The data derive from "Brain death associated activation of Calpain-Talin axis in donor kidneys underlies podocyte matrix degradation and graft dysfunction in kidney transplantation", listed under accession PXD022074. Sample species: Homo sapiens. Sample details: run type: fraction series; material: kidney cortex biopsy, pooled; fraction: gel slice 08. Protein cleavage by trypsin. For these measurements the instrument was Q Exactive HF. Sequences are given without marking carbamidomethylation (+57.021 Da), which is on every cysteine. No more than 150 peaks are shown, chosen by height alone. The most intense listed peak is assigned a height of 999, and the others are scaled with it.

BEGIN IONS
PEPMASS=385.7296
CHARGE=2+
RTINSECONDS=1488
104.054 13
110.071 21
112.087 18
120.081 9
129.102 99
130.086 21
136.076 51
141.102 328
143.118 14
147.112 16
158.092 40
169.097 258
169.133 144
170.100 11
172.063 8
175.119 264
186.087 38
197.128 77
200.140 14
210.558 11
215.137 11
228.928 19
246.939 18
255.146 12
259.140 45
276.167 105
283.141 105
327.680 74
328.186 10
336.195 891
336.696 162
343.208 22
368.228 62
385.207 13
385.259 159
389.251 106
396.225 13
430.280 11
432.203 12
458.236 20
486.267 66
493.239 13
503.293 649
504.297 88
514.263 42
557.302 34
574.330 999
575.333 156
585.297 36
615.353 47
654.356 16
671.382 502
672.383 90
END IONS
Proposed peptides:
#1 VPANITR 0.99
PTMs: none
Chemical formula: C33H59N11O10
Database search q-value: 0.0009
Protein: Epidermal growth factor receptor kinase substrate 8 (EPS8, Q12929)
Observed mass: 769.445 Da
Order not shown by the fragments: none
What each peak is:
mz,ion
175.119,y1+
276.167,y2+
389.251,y3+
503.293,y4+
574.330,y5+
671.382,y6+
336.195,y6++
197.128,b2+
158.092,y1-NH3+
259.140,y2-NH3+
486.267,y4-NH3+
557.302,y5-NH3+
654.356,y6-NH3+
327.680,y6-NH3++
169.133,a2+
141.102,internal-PA-CO
169.097,internal-PA
186.087,internal-AN
215.137,internal-IT
283.141,internal-PAN
396.225,internal-PANI
112.087,immonium R-NH3
170.100,internal-PA isotope
328.186,y6-NH3++ isotope
336.696,y6++ isotope
504.297,y4+ isotope
575.333,y5+ isotope
672.383,y6+ isotope